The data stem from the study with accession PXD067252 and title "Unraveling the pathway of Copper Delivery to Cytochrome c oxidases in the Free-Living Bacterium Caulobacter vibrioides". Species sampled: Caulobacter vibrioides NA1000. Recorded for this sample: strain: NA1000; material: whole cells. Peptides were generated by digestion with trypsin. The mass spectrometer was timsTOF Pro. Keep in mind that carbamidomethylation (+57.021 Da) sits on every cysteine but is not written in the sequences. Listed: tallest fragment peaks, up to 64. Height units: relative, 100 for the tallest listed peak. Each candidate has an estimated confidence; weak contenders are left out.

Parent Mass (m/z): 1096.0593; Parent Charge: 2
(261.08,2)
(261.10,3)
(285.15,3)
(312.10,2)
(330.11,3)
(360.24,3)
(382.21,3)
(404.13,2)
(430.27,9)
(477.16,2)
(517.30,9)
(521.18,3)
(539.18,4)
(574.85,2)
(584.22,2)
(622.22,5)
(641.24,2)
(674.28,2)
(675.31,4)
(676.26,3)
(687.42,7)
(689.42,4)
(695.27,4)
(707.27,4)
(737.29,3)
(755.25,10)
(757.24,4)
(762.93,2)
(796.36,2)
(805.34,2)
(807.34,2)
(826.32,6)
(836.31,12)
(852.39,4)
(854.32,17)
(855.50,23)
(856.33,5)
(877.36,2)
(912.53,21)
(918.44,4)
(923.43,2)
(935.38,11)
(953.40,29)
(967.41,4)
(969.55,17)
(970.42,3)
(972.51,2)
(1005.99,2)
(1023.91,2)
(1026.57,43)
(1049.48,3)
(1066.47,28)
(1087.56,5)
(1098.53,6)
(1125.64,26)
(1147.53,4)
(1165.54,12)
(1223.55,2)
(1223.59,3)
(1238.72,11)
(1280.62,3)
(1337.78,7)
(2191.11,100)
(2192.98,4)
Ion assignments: 430.27 = y4 | 517.30 = y5 | 687.42 = y7 | 855.50 = y9 | 912.53 = y10 | 969.55 = y11 | 1026.57 = y12 | 1125.64 = y13 | 1238.72 = y14 | 1337.78 = y15 | 477.16 = b4 | 755.25 = b6 | 854.32 = b7 | 953.40 = b8 | 1066.47 = b9 | 1165.54 = b10 | 330.11 = b3-H2O | 622.22 = b5-H2O | 836.31 = b7-H2O | 935.38 = b8-H2O | 1147.53 = b10-H2O | 826.32 = a7 | 1087.56 = precursor-NH3 2+ | 2191.11 = precursor | 539.18 = int. MEYD
Rank 1: ESMEYDVVIVGGGPAGLSAAIR
Certainty: 99%
PTMs: none | Theoretical neutral mass: 2190.0991 Da | Error: +2.3 ppm | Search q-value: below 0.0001 | Protein match: Electron transfer flavoprotein-ubiquinone oxidoreductase (fzeA, A0A0H3C7Z9) | Taxon: Caulobacter vibrioides | Order not shown by the fragments: E1-E4, Y5-D6, P14-A15, G16-L17, A19-R22